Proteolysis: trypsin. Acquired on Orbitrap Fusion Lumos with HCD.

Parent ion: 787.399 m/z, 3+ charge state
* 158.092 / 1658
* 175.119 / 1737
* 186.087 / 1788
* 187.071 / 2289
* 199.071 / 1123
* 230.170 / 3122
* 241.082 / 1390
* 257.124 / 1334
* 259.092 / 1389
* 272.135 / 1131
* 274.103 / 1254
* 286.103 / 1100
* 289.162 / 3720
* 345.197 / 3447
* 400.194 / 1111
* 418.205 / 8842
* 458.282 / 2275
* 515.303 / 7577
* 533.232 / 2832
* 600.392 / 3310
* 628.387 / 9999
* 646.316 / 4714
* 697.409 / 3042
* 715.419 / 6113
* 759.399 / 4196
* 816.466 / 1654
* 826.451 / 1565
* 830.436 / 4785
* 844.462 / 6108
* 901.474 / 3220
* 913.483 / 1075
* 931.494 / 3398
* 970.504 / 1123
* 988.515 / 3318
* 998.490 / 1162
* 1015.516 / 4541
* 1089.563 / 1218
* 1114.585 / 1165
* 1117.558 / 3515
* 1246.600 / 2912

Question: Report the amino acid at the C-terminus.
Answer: Arginine (R)

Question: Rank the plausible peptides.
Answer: [TMT6plex]-DLGLSESGEEVNAAILDEGGR
How sure: 99%

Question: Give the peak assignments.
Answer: 628.39 -> b4, 418.21 -> y4, 515.30 -> b3, 715.42 -> b5, 844.46 -> b6, 830.44 -> y8, 646.32 -> y6, 1015.52 -> y10, 759.40 -> y7, 289.16 -> y3, 1117.56 -> b9, 345.20 -> b1, 931.49 -> b7, 988.52 -> b8, 600.39 -> a4, 901.47 -> y9, 230.17 -> intact tag, 697.41 -> b5-H2O, 1246.60 -> b10, 533.23 -> y5, 187.07 -> int(GE), 458.28 -> b2, 186.09 -> int(NA), 175.12 -> y1, 158.09 -> y1-NH3, 816.47 -> a6, 826.45 -> b6-H2O, 241.08 -> int(EE-H2O), 259.09 -> int(EE), 257.12 -> int(NAA), 274.10 -> int(ESG), 1089.56 -> a9, 1114.59 -> y11, 998.49 -> y10-NH3, 272.14 -> y3-NH3, 970.50 -> b8-H2O, 400.19 -> y4-H2O, 913.48 -> b7-H2O

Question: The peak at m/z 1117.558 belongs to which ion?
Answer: m/z 1117.558 is labelled b9, which refers to the first 9 residues (DLGLSESGE), charge 1+.

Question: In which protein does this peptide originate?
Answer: Protein disulfide-isomerase (A0A8D0U721), residues 510 to 530 (not unique: other genes encoding it, 5).

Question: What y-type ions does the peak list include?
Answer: y1, y3, y4, y5, y6, y7, y8, y9, y10 and y11.

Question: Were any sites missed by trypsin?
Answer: None.